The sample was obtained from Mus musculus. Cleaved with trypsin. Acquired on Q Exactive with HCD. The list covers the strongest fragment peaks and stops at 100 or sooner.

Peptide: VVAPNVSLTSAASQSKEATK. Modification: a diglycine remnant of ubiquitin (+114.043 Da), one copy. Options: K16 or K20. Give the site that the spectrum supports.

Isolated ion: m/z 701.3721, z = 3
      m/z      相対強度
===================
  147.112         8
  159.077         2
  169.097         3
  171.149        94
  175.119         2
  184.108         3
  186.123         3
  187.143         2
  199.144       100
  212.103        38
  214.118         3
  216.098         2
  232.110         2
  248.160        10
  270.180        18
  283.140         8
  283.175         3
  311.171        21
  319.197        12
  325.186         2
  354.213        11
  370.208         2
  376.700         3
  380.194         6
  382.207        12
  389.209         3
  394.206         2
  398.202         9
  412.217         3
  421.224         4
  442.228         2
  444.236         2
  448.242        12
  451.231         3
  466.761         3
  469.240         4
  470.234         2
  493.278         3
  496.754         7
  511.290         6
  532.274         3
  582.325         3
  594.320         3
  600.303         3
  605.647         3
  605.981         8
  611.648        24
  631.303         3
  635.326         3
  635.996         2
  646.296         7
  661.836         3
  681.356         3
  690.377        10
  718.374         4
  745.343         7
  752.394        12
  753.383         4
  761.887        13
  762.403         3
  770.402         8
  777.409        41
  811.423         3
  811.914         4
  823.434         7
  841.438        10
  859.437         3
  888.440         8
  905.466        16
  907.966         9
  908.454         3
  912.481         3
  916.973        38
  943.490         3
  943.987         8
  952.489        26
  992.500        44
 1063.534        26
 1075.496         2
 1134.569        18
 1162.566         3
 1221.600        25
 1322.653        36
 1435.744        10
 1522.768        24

The observation of y2 at 248.160, y3 at 319.197 and y4 at 448.242 is consistent with K16 and inconsistent with K20. The modification sits at K16, so the peptide is VVAPNVSLTSAASQSK(gg)EATK.

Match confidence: near certain
Peak identities: 147.112 = y1, 159.077 = internal SA, 169.097 = internal AP, 171.149 = a2, 184.108 = internal PN-28, 186.123 = internal NV-28, 199.144 = b2, 212.103 = internal PN, 214.118 = internal NV, 216.098 = internal SQ, 248.160 = y2, 270.180 = b3, 283.140 = internal APN, 311.171 = internal PNV, 319.197 = y3, 382.207 = internal VAPN, 389.209 = y6^2, 398.202 = internal PNVS, 444.236 = y7-18^2, 448.242 = y4, 496.754 = y8^2, 511.290 = internal PNVSL, 532.274 = y9^2, 611.648 = y17^3, 635.326 = y18^3, 661.836 = y12^2, 690.377 = y5, 718.374 = y13^2, 753.383 = y14-17^2, 761.887 = y14^2, 777.409 = y6, 811.423 = y15^2, 859.437 = y16-18^2, 888.440 = y7-17, 905.466 = y7, 907.966 = y17-18^2, 908.454 = y17-17^2, 916.973 = y17^2, 943.490 = y18-18^2, 952.489 = y18^2, 992.500 = y8, 1063.534 = y9, 1134.569 = y10, 1221.600 = y11, 1322.653 = y12, 1435.744 = y13, 1522.768 = y14